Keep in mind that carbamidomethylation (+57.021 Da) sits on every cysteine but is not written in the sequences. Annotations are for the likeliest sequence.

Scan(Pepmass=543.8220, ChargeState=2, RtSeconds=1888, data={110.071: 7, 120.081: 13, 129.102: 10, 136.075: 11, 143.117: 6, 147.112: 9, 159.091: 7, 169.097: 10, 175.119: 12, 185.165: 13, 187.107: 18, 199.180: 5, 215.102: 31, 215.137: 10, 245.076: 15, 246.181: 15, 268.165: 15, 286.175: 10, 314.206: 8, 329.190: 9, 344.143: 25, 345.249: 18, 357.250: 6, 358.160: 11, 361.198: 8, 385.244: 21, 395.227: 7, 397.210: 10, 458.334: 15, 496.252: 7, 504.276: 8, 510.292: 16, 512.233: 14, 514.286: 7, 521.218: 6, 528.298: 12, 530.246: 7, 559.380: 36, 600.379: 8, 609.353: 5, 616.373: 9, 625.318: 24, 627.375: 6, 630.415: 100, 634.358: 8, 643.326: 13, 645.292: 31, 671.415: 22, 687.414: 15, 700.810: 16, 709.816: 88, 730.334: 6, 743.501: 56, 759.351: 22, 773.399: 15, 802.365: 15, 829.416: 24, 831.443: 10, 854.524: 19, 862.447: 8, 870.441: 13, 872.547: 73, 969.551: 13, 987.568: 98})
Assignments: y6 at 630.42, y9 at 987.57, y8 at 872.55, y7 at 743.50, y5 at 559.38, b2 at 215.10, b3 at 344.14, int ATLV at 385.24, a2 at 187.11, y3 at 345.25, int DE at 245.08, y2 at 246.18, int LAT-18 at 268.17, y4 at 458.33, y9-18 at 969.55, int DEL at 358.16, int LAT at 286.18, y1-18 at 129.10, int TL at 215.14, y1 at 147.11, int TLV at 314.21
Peptide matches:
  VDELATLVVK (99%)
Mods: none
Molecular formula: C49H87N11O16
Precursor error: -3.5 ppm
Explained intensity: 51%
Backbone bonds with an ion: 9 of 9
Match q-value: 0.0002
Protein: Acyltransferase (PPAR00522_LOCUS7113, A0A7S0YBA9)
Residues: 295-304
Measured neutral mass: 1085.629 Da
Order taken from the database: none

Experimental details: The sample was taken from Polytomella sp. SAG 198.80. Experimental condition: strain: SAG 198.80; material: cells; medium: HBP medium with butyrate (1 gC/L); time: exponential growth phase. The proteins were cleaved with trypsin. For these measurements the instrument was Q Exactive HF.